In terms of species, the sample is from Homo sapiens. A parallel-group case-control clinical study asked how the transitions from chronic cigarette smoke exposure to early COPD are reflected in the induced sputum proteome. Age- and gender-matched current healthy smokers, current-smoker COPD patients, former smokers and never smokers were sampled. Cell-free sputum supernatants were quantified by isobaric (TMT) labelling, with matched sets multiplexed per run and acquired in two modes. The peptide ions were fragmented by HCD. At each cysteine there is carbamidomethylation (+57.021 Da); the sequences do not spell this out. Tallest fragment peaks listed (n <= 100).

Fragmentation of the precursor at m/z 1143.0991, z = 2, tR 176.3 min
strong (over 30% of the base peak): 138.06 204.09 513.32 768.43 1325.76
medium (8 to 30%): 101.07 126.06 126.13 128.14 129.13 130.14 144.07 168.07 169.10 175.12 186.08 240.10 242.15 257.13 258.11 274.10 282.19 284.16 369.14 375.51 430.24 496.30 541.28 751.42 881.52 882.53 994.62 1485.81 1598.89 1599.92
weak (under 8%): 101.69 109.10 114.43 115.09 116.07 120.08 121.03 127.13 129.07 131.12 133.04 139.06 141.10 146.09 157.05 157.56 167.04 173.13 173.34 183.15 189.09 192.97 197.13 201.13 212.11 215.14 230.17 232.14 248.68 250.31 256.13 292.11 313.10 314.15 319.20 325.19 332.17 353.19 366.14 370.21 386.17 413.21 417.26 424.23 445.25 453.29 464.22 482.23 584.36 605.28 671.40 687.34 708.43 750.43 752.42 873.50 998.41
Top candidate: TSLQQELCPSFLLPSAPALGR (prob. 99%)
Protein: Choline transporter-like protein 4 (SLC44A4, Q53GD3)
Location: 160-180
Organism: Homo sapiens
Residues whose order the peaks leave open: T1-S2, L3-Q4, Q5-E6, P9-F11, P17-L19
Interpreted peaks: 101.07 = imm(Q), 120.08 = imm(F), 133.04 = imm(C(cam)), 175.12 = y1, 189.09 = b2, 232.14 = y2, 242.15 = int. ALG, 256.13 = int. PSA, 284.16 = b3-H2O, 314.15 = int. PSF-H2O, 332.17 = int. PSF, 353.19 = int. PSAP, 370.21 = int. LQQ, 386.17 = int. QQE, 413.21 = b4-NH3, 424.23 = int. PSAPA, 430.24 = b4, 445.25 = int. PSFL, 496.30 = y5-NH3, 513.32 = y5, 541.28 = b5-NH3, 584.36 = y6, 671.40 = y7, 687.34 = b6, 750.43 = y8-H2O, 751.42 = y8-NH3, 768.43 = y8, 881.52 = y9, 994.62 = y10, 1325.76 = y13, 1485.81 = y14, 1598.89 = y15